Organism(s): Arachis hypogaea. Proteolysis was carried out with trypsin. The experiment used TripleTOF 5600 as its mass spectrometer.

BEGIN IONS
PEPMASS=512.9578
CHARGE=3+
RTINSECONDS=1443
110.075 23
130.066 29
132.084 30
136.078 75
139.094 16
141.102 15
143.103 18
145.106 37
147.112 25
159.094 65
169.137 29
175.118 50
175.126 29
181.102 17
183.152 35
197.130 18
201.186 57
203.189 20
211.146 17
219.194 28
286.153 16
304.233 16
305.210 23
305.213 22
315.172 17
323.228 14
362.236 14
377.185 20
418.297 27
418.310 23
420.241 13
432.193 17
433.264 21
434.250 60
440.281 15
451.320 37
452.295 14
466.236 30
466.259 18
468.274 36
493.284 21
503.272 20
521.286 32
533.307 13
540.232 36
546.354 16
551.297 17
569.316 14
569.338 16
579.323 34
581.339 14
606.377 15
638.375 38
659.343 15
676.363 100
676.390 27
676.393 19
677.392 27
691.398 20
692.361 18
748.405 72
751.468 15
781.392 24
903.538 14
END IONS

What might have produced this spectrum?
  [iTRAQ8plex]-ESLGGLPLYQR (prob. 99%)

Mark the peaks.
y1 at 175.12; y3 at 466.24; y4 at 579.32; y5 at 676.39; b1 at 434.25; b2 at 521.29; b4 at 691.40; b5 at 748.41; y2-NH3 at 286.15; y5-NH3 at 659.34; b2-H2O at 503.27; a2 at 493.28; a3 at 606.38; Y immonium at 136.08; tag ion at 305.21

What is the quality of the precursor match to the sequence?
Error in ppm: -6.4 (calculated m/z 512.9611).